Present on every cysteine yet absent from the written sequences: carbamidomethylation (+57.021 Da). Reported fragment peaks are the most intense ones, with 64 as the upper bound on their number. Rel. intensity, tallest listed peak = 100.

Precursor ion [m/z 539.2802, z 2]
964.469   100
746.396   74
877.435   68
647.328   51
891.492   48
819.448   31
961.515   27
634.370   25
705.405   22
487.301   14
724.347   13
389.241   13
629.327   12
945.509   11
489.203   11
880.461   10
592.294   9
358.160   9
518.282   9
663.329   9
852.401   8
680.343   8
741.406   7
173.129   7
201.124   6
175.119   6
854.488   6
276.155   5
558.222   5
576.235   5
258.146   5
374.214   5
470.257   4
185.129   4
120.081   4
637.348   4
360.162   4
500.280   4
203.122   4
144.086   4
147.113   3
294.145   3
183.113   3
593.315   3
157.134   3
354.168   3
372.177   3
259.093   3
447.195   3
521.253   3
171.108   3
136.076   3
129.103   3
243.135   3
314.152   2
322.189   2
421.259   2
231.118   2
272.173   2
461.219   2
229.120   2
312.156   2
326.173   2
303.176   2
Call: LSMVEEIEK, secure, 99%
Modifications: none | Monoisotopic mass: 1076.5424 Da | Intensity explained: 54% | Bonds covered: 8 of 8 | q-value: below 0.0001 | Protein match: Lysine--tRNA ligase (BN1205_043580, B9Q018) | Residues: 453-461 | Observed mass: 1076.546 Da | Order taken from the database: none
Annotated peaks: y1 147.113 | y2 276.155 | y3 389.241 | y4 518.282 | y5 647.328 | y6 746.396 | y7 877.435 | y8 964.469 | b2 201.124 | y1-H2O 129.103 | y2-H2O 258.146 | b2-H2O 183.113 | b3-H2O 314.152 | a2 173.129 | int. MV-CO 203.122 | int. VE 229.120 | int. MV 231.118 | int. EI 243.135 | int. EE 259.093 | int. EEI-H2O 354.168 | int. VEE 358.160 | int. MVE 360.162 | int. EEI 372.177 | int. SMVE 447.195 | int. MVEE 489.203
Another precursor seems to contribute: LAANAFLAQR, 2+, precursor 537.81. Ions: y1 175.119 | b2 185.129 | y2 303.176 | y3 374.214 | y4 487.301 | y5 634.370 | y6 705.405 | y7 819.448

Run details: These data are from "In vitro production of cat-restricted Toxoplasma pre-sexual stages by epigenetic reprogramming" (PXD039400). Organisms in this study: Homo sapiens and Toxoplasma gondii RH. Recorded for this sample: strain: RH AP2XII-1 mAID / AP2XI-2 mAID; material: infected human foreskin fibroblast cells; genotype: AP2XII-1 and AP2XI-2 conditional double knockdown (auxin-inducible degron); treatment: indole-3-acetic acid (AP2 depletion); time: 48 h; medium: DMEM with 10% fetal bovine serum. Digestion enzyme: trypsin. Measurements were performed with Q Exactive HF as the instrument.